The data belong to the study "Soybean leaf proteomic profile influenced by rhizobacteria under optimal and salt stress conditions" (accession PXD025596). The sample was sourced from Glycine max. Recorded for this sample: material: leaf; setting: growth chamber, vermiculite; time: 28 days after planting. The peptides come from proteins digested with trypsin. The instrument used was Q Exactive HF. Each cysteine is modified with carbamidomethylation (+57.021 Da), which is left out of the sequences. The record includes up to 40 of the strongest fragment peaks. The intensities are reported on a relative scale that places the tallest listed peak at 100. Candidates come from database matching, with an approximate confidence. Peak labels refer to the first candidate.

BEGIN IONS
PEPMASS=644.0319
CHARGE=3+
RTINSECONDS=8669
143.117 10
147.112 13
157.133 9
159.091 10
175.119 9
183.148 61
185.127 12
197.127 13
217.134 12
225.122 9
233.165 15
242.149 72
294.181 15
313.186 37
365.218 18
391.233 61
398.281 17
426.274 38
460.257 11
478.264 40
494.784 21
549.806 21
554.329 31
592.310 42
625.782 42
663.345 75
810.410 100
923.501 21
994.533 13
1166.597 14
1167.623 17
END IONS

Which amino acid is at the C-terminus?
Lysine [K].

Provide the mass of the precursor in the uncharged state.
1929.074 Da [(m/z − 1.00728) × 3].

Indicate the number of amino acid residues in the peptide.
It has 19 residues.

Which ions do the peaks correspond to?
147.112 is y1+ +K | 294.181 is y2+ +F | 391.233 is y3+ +P | 478.264 is y4+ +S | 592.310 is y5+ +N | 663.345 is y6+ +A | 810.410 is y7+ +F | 923.501 is y8+ +L | 994.533 is y9+ +A | 242.149 is b3+ +AGL | 313.186 is b4+ +A | 426.274 is b5+ +L | 554.329 is b6+ +Q | 460.257 is y4-H2O+ | 157.133 is int. LA-CO | 185.127 is int. LA

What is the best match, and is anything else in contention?
AGLALQPIATALFANSPFK, confident, 99%

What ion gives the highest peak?
m/z 810.410 is assigned as y7+, that is, the last 7 residues (FANSPFK), charge 1+.